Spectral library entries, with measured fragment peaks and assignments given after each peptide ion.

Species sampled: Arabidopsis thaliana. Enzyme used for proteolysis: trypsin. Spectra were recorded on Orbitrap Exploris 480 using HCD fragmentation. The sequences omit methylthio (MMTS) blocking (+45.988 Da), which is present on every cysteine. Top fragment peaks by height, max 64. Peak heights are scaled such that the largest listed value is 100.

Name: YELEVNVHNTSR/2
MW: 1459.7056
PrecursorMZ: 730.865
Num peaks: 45
120.081 6
125.322 5
131.837 5
136.076 75 Y immonium
147.113 10
166.439 4
175.120 9 y1
202.087 6
215.140 11 int(EL-CO)
227.296 64
243.135 32 int(EL)
262.153 5 y2
265.119 66 a2
293.114 94 b2
307.656 6
340.422 4
354.166 5 int(ELE-H2O)
361.199 6
363.199 9 y3
372.178 8 int(ELE)
406.198 31 b3
414.210 7 y7^2
463.746 14 y8^2
477.242 23 y4
519.262 10 y9-H2O^2
528.267 8 y9^2
535.242 15 b4
584.807 27 y10^2
614.301 64 y5
640.328 11 y11-H2O^2
649.331 9 y11^2
713.374 33 y6
722.354 8 p-NH3^2
810.393 6 y7-NH3
827.413 100 y7
843.521 5
926.481 69 y8
1037.508 5 y9-H2O
1038.510 6 y9-H2O isotope
1055.523 64 y9
1066.497 6
1168.604 57 y10
1297.654 11 y11
1423.446 5
1486.666 5
Confidence: 90%

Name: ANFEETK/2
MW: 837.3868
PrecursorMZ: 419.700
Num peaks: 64
120.081 38 F immonium
122.010 6
129.103 46 y1-H2O
130.087 26 y1-NH3
133.061 6
136.076 15
141.066 55
143.082 4
143.118 4
147.113 44 y1
152.035 6
158.093 17 a2
169.061 56 b2-NH3
171.113 3
175.120 6
186.088 67 b2
213.088 4 int(ET-H2O)
217.098 5
227.296 12
230.151 14 y2-H2O
231.099 5 int(ET)
234.125 9 int(NF-CO)
245.094 6
248.161 85 y2
249.124 18 int(FE-CO)
259.094 4 int(EE)
262.119 6 int(NF)
277.119 24 int(FE)
287.104 4
288.135 27
304.162 4
314.145 4
316.131 8 b3-NH3
327.162 7 y5^2
333.156 4 b3
341.183 7
346.141 4
355.211 5
359.194 47 y3-H2O
367.157 22
374.135 11
377.204 37 y3
391.163 3 int(NFE)
406.161 15 int(FEE)
417.179 13
445.173 4 b4-NH3
470.226 6
488.237 30 y4-H2O
503.178 5
506.247 46 y4
507.210 5 int(FEET)
520.207 3 int(NFEE)
529.293 7
542.313 4
635.307 6 y5-H2O
653.316 100 y5
663.312 6
669.322 7
683.266 3
691.303 4
732.323 16
740.361 4
750.333 59 y6-NH3
767.359 30 y6
Confidence: 99%

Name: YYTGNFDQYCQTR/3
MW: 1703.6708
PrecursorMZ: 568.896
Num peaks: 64
120.081 50 F immonium
122.010 5
129.103 5
133.061 4
136.076 100 Y immonium
141.066 3 int(TG-H2O)
147.113 2
159.077 8 int(TG)
172.072 3 int(GN)
175.120 12 y1
187.072 3
217.098 2
226.156 3
227.291 13
227.306 3
229.119 2
244.093 3 int(DQ)
244.166 24
245.078 4
247.109 4 int(YT-H2O)
255.109 4 int(TGN-H2O)
259.141 4 y2-NH3
260.090 2
262.119 3 int(NF)
263.103 4 int(FD)
265.119 3 int(YT)
273.120 11 int(TGN)
276.167 11 y2
278.064 4 int(CQ)
299.140 26 a2
299.160 2
302.115 2
327.135 10 b2
342.146 2
379.130 3
387.199 3 y3-NH3
404.226 12 y3
413.673 4 y6-H2O^2
418.173 2
428.184 5 b3
436.183 3 int(YTGN)
517.264 5
518.187 3
535.214 6 y4-H2O
536.210 4
553.224 56 y4
572.267 2
581.236 2 b5-H2O
582.222 4 b5-NH3
599.244 8 b5
648.305 4
699.261 3 y5-NH3
702.299 2
716.287 42 y5
718.279 6
746.313 4 b6
777.347 4
809.316 3
826.332 3 y6-H2O
827.319 17 y6-NH3
844.346 18 y6
942.349 4 y7-NH3
959.373 8 y7
1021.418 3
Confidence: 99%

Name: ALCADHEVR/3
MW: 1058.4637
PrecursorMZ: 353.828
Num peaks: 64
120.081 15
122.009 20
129.103 7
130.066 3
130.087 3
136.076 22
141.067 3
145.043 21
147.113 5
157.134 100 a2
157.142 5
158.093 6 y1-NH3
169.098 3
173.038 3
175.119 21 y1
185.129 17 b2
187.072 3 int(AD)
187.091 5
193.047 33 int(CA-CO)
201.124 16
219.150 4
221.042 11 int(CA)
225.099 6 int(DH-CO)
227.296 15
232.142 4
235.094 6
235.145 12
253.095 6 int(DH)
267.109 3 int(HE)
270.649 50 y4^2
274.188 35 y2
294.183 3
309.629 3
310.645 5
319.157 7 y5-H2O^2
324.167 4
328.162 29 y5^2
333.189 4
336.069 4 int(CAD)
345.192 4
363.681 43 y6^2
382.135 3 int(DHE)
385.220 5 y3-H2O
390.688 4
403.231 41 y3
414.178 10
415.730 10
420.663 4
429.175 6 y7-H2O^2
429.669 10 y7-NH3^2
432.257 13
438.180 68 y7^2
438.218 4
445.134 5
446.273 18
460.255 3
494.723 6 y8^2
540.290 48 y4
545.340 6
592.303 5
602.172 7
655.318 45 y5
726.353 25 y6
875.351 14 y7
Confidence: 99%